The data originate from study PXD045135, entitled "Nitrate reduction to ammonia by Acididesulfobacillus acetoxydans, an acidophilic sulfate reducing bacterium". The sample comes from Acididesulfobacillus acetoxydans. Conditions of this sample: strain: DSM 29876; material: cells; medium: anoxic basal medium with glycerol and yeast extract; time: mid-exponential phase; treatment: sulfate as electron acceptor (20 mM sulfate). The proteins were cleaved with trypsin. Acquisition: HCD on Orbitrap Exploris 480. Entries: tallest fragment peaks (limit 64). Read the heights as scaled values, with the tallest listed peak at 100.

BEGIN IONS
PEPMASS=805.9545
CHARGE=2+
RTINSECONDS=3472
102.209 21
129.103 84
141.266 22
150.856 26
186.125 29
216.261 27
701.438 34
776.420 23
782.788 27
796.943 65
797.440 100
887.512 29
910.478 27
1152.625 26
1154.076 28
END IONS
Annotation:
701.438 y7
910.478 b8
796.943 p-H2O^2
797.440 p-NH3^2
What it could be: {"RPELVEADIIVSGGR": "60%"}
Neutral mass: 1609.894 Da